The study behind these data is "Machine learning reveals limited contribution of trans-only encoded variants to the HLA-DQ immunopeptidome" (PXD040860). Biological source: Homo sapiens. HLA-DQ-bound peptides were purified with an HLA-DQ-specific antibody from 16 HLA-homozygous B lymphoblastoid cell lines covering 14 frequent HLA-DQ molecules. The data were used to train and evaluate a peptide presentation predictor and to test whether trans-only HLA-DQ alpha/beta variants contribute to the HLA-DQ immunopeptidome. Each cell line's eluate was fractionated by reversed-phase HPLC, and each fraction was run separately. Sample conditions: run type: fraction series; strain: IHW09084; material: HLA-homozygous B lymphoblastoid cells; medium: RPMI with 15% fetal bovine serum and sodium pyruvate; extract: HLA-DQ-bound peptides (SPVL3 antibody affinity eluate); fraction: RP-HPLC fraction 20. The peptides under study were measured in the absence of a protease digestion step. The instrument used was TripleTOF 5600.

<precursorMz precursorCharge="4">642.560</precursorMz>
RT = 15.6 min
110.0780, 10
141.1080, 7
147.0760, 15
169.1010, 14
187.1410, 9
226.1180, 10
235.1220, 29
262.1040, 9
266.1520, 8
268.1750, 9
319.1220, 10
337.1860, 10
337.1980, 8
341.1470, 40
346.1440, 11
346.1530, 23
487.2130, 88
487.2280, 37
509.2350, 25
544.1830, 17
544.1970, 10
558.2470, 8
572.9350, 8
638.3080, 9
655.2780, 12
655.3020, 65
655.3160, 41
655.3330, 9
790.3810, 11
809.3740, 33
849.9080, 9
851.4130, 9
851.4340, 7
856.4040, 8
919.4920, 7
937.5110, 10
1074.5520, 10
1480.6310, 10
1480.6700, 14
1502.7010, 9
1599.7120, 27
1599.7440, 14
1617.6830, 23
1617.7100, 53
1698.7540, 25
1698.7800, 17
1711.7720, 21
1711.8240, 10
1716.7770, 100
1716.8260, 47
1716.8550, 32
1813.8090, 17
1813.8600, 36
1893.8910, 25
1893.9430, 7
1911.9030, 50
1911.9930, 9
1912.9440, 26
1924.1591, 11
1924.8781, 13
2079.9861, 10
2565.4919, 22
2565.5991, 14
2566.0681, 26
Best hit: HPEGQLKFHPDTDDVPVPAPAGDQ, 0.99
Modifications: none | Theoretical neutral mass: 2566.2088 Da | Share of listed intensity explained: 53% | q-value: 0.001 | Species: Homo sapiens | Observed mass: 2566.211 Da
Assignments:
110.0780, 10 (?)
141.1080, 7 (?)
147.0760, 15 (y1)
169.1010, 14 (?)
187.1410, 9 (?)
226.1180, 10 (int. PAG)
235.1220, 29 (b2)
262.1040, 9 (y2)
266.1520, 8 (?)
268.1750, 9 (?)
319.1220, 10 (y3)
337.1860, 10 (int. PAPA)
337.1980, 8 (?)
341.1470, 40 (int. PAGD)
346.1440, 11 (?)
346.1530, 23 (b3-H2O)
487.2130, 88 (y5)
487.2280, 37 (?)
509.2350, 25 (int. PAPAGD)
544.1830, 17 (int. PDTDD)
544.1970, 10 (?)
558.2470, 8 (y6)
572.9350, 8 (b15+++)
638.3080, 9 (b17+++)
655.2780, 12 (?)
655.3020, 65 (y7)
655.3160, 41 (?)
655.3330, 9 (?)
790.3810, 11 (?)
809.3740, 33 (b14++)
849.9080, 9 (b15-H2O++)
851.4130, 9 (?)
851.4340, 7 (y9)
856.4040, 8 (prec+++)
919.4920, 7 (b8-H2O)
937.5110, 10 (?)
1074.5520, 10 (b9)
1480.6310, 10 (?)
1480.6700, 14 (?)
1502.7010, 9 (b13)
1599.7120, 27 (b14-H2O)
1599.7440, 14 (?)
1617.6830, 23 (?)
1617.7100, 53 (b14)
1698.7540, 25 (?)
1698.7800, 17 (b15-H2O)
1711.7720, 21 (?)
1711.8240, 10 (?)
1716.7770, 100 (b15)
1716.8260, 47 (?)
1716.8550, 32 (?)
1813.8090, 17 (?)
1813.8600, 36 (b16)
1893.8910, 25 (?)
1893.9430, 7 (?)
1911.9030, 50 (?)
1911.9930, 9 (?)
1912.9440, 26 (b17)
1924.1591, 11 (?)
1924.8781, 13 (?)
2079.9861, 10 (?)
2565.4919, 22 (?)
2565.5991, 14 (?)
2566.0681, 26 (?)